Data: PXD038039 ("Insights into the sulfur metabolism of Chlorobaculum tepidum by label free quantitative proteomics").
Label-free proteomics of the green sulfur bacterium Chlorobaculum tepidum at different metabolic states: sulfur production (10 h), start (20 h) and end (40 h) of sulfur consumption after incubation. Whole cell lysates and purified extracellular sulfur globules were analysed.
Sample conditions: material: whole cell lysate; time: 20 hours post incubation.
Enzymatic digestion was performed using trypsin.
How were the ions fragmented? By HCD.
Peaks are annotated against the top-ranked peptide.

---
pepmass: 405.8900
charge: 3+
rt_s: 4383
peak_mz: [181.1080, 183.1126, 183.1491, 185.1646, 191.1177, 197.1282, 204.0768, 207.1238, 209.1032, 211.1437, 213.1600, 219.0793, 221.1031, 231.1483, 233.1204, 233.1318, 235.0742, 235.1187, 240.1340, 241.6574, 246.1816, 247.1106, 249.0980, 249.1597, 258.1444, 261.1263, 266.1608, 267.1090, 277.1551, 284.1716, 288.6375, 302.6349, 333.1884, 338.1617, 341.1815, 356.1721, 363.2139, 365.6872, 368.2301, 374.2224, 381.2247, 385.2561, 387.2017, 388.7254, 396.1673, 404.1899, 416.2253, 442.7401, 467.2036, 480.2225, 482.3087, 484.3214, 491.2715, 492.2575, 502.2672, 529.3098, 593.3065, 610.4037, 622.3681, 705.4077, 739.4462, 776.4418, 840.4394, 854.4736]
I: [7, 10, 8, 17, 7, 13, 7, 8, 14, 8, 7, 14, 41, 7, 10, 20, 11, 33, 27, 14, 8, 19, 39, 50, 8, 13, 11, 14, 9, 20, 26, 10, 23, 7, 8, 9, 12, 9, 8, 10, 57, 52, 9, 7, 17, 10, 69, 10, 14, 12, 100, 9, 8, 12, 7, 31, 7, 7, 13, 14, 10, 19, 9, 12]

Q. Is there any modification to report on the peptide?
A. Yes. Modification(s): oxidation on M5.

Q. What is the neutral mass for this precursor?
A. It comes to 1214.648 Da, via (m/z − 1.00728) × 3.

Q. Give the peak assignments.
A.
* 284.17 = y2 +HK
* 381.22 = y3 +P
* 191.12 = y3²⁺
* 622.37 = y5 +IQ
* 840.44 = y7 +AM(ox)
* 277.16 = b2 +YI
* 266.16 = y2-H2O
* 363.21 = y3-H2O
* 491.27 = y4-H2O
* 492.26 = y4-NH3
* 705.41 = y6-CH4SO
* 776.44 = y7-CH4SO
* 249.16 = a2

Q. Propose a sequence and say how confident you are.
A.
#1 YIVAM(ox)IQPHK - 0.99
Another precursor seems to contribute: VM(ox)LDEKPPIR [z=3] - b2 247.11, y3 385.26, y4 482.31, y5 610.40, y6 739.45, y7 854.47